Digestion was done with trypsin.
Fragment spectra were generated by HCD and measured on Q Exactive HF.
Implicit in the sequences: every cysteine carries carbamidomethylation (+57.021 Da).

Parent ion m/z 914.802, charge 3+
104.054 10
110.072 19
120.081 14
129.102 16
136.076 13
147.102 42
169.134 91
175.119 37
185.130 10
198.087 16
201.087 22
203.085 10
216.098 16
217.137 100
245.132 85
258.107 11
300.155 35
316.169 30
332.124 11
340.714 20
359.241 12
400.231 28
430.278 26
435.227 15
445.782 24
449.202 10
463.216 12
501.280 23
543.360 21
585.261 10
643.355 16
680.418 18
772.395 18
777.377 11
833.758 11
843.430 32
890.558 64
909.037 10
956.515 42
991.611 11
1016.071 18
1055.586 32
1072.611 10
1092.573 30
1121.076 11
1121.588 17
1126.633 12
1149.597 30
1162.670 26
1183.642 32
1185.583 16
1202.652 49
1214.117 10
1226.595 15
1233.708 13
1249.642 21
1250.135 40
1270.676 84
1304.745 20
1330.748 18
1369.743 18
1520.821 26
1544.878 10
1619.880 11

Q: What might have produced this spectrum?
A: LMAEGGPGMAAHVTDAAGNTPLHLAALR
Confidence: almost certain

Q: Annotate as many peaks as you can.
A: 104.054 = imm M, 110.072 = imm H, 175.119 = y1, 185.130 = internal-LA, 198.087 = internal-NT-H2O, 201.087 = internal-AE, 203.085 = internal-MA, 216.098 = internal-NT, 217.137 = a2, 245.132 = b2, 258.107 = internal-AEG, 316.169 = b3, 340.714 = y6++, 359.241 = y3, 430.278 = y4, 445.782 = y8++, 543.360 = y5, 680.418 = y6, 890.558 = y8, 991.611 = y9, 1092.573 = y22++, 1121.076 = y23++, 1149.597 = y24++, 1162.670 = y11, 1214.117 = y25++, 1233.708 = y12, 1249.642 = y26++, 1250.135 = y26++ isotope, 1304.745 = y13, 1520.821 = y15, 1619.880 = y16

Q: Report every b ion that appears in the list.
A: b2 and b3.

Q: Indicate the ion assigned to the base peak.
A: The signal at m/z 217.137 is annotated a2: the first 2 residues (LM), charge 1+, minus CO.

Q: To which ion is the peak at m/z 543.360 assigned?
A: You are looking at y5 at m/z 543.360, which corresponds to the last 5 residues (LAALR), charge 1+.